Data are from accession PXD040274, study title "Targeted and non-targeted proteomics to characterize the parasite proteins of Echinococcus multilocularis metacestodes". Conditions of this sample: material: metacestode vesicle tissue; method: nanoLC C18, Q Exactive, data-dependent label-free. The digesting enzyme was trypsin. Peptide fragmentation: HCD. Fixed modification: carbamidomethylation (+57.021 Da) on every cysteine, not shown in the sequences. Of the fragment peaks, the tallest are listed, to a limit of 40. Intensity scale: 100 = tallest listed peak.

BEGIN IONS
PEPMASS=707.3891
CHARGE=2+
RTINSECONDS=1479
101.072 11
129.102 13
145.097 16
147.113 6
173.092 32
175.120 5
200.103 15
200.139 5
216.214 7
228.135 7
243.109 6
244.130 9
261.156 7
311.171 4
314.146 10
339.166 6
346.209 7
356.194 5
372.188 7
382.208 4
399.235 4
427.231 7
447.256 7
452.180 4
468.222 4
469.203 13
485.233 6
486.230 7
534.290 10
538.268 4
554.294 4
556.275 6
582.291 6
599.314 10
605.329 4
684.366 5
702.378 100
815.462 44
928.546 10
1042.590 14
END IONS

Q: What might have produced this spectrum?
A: {"TAAQNIIPASTGAAK": "firm"}

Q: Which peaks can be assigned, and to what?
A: 147.113 -> y1; 346.209 -> y4; 447.256 -> y5; 534.290 -> y6; 605.329 -> y7; 702.378 -> y8; 815.462 -> y9; 928.546 -> y10; 1042.590 -> y11; 173.092 -> b2; 244.130 -> b3; 372.188 -> b4; 486.230 -> b5; 599.314 -> b6; 129.102 -> y1-18; 200.139 -> y2-18; 684.366 -> y8-18; 468.222 -> b5-18; 469.203 -> b5-17; 582.291 -> b6-17; 145.097 -> a2; 200.103 -> internal AQ; 228.135 -> internal NI; 243.109 -> internal QN; 314.146 -> internal AQN; 356.194 -> internal QNI; 427.231 -> internal AQNI; 485.233 -> internal PASTGA; 101.072 -> imm Q